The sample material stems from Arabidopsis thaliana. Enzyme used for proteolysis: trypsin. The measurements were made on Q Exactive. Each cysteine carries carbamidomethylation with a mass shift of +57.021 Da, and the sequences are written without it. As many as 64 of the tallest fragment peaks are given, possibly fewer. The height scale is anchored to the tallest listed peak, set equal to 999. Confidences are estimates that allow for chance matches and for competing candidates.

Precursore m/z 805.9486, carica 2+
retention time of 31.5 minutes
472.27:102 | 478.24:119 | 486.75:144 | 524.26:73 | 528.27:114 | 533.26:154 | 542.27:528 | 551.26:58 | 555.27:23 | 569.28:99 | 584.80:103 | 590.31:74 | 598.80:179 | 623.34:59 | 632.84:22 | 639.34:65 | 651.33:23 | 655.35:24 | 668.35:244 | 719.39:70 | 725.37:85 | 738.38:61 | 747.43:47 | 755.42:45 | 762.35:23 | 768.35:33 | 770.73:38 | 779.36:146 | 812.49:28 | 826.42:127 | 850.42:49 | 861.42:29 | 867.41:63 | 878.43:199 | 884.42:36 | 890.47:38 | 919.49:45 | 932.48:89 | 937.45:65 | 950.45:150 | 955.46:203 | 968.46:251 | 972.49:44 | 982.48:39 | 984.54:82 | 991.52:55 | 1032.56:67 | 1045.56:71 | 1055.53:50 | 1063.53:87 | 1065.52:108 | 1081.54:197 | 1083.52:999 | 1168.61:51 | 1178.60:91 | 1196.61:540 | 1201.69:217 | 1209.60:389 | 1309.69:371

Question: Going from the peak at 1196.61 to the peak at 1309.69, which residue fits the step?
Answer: It works out to 113.08, which fits leucine or isoleucine (L/I) (residue mass 113.08).

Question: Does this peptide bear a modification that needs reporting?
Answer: No, nothing to report.

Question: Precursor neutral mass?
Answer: Result 1609.883 Da; calc: (m/z − 1.00728) × 2.

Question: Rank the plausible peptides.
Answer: LGHNFVGTEQILLGL
P(correct): 99%
Other contenders: none found

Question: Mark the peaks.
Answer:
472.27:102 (?) | 478.24:119 (b9(2+)) | 486.75:144 (?) | 524.26:73 (?) | 528.27:114 (?) | 533.26:154 (b10-H2O(2+)) | 542.27:528 (b10(2+)) | 551.26:58 (?) | 555.27:23 (?) | 569.28:99 (b5) | 584.80:103 (?) | 590.31:74 (?) | 598.80:179 (b11(2+)) | 623.34:59 (?) | 632.84:22 (?) | 639.34:65 (?) | 651.33:23 (?) | 655.35:24 (b12(2+)) | 668.35:244 (b6) | 719.39:70 (?) | 725.37:85 (b7) | 738.38:61 (?) | 747.43:47 (?) | 755.42:45 (?) | 762.35:23 (?) | 768.35:33 (?) | 770.73:38 (?) | 779.36:146 (?) | 812.49:28 (?) | 826.42:127 (b8) | 850.42:49 (?) | 861.42:29 (?) | 867.41:63 (?) | 878.43:199 (?) | 884.42:36 (?) | 890.47:38 (?) | 919.49:45 (?) | 932.48:89 (?) | 937.45:65 (b9-H2O) | 950.45:150 (?) | 955.46:203 (b9) | 968.46:251 (?) | 972.49:44 (?) | 982.48:39 (?) | 984.54:82 (?) | 991.52:55 (?) | 1032.56:67 (?) | 1045.56:71 (?) | 1055.53:50 (a10) | 1063.53:87 (?) | 1065.52:108 (b10-H2O) | 1081.54:197 (?) | 1083.52:999 (b10) | 1168.61:51 (a11) | 1178.60:91 (b11-H2O) | 1196.61:540 (b11) | 1201.69:217 (?) | 1209.60:389 (?) | 1309.69:371 (b12)